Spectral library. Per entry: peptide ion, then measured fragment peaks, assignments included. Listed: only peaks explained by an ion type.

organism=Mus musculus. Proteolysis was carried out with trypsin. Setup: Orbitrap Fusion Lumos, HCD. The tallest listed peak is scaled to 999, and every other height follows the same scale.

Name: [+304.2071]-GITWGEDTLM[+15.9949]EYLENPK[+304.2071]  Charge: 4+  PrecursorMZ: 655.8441
1) 102.055(78) E immonium
2) 136.076(125) Y immonium
3) 159.092(367) W immonium
4) 187.071(48) int. GE
5) 217.082(30) int. DT
6) 259.074(32) int. M[+15.9949]E-H2O
7) 274.690(349) y2(2+)
8) 277.086(123) int. M[+15.9949]E
9) 302.098(47) int. GED
10) 305.215(68) tag ion
11) 362.236(79) b1
12) 390.170(38) int. LM[+15.9949]E
13) 440.148(109) int. M[+15.9949]EY
14) 447.325(41) a2
15) 451.320(271) y1
16) 475.320(341) b2
17) 548.373(999) y2
18) 558.356(139) b3-H2O
19) 576.368(544) b3
20) 662.416(139) y3
21) 734.453(48) a4
22) 744.439(40) b4-H2O
23) 762.445(168) b4
24) 774.432(32) y4-NH3
25) 791.460(99) y4
26) 819.469(134) b5
27) 904.536(42) y5
28) 948.512(121) b6
29) 1063.539(56) b7
30) 1067.607(42) y6
31) 1146.570(64) b8-H2O
32) 1164.586(54) b8
33) 1259.658(46) b9-H2O
34) 1277.668(59) b9
Chance of being right: 0.99

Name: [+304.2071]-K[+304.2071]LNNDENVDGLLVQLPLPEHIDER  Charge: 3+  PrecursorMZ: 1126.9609
1) 175.119(152) y1
2) 304.161(368) y2
3) 553.281(76) y9(2+)
4) 597.359(175) b5(2+)
5) 661.882(165) b6(2+)
6) 669.332(266) y5
7) 718.903(439) b7(2+)
8) 768.437(275) b8(2+)
9) 825.952(442) b9(2+)
10) 854.462(780) b10(2+)
11) 895.429(316) y7
12) 902.004(90) b11-H2O(2+)
13) 911.002(450) b11(2+)
14) 967.547(239) b12(2+)
15) 1105.566(999) y9
16) 1218.649(210) y10
17) 1329.679(113) y11-NH3
18) 1445.781(113) y12
Chance of being right: 0.99

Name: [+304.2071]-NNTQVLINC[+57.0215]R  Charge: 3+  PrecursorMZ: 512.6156
1) 101.071(109) Q immonium
2) 175.119(349) y1
3) 305.215(314) tag ion
4) 318.123(151) y2-NH3
5) 335.149(117) y2
6) 419.258(471) b1
7) 432.167(237) y3-NH3
8) 449.193(302) y3
9) 533.300(460) b2
10) 562.276(673) y4
11) 634.349(262) b3
12) 675.359(999) y5
13) 762.408(301) b4
14) 774.428(564) y6
15) 902.490(235) y7
Chance of being right: 0.99

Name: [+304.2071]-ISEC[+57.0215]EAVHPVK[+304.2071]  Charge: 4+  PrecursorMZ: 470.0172
1) 102.055(273) E immonium
2) 110.071(667) H immonium
3) 189.087(53) int. SE-CO
4) 199.072(130) int. SE-H2O
5) 217.082(67) int. SE
6) 237.134(78) int. VH
7) 290.080(112) int. EC[+57.0215]
8) 305.215(426) tag ion
9) 308.172(107) int. AVH
10) 361.118(193) int. C[+57.0215]EA
11) 390.304(259) a1
12) 392.754(166) y4(2+)
13) 418.299(632) b1
14) 437.213(77) int. EAVH
15) 451.320(954) y1
16) 477.806(115) y6(2+)
17) 487.321(379) b2-H2O
18) 505.331(329) b2
19) 533.322(99) y7-H2O(2+)
20) 542.327(68) y7(2+)
21) 550.388(160) y2
22) 606.378(79) a3
23) 622.342(79) y8(2+)
24) 634.373(219) b3
25) 647.442(999) y3
26) 784.502(53) y4
Chance of being right: 0.99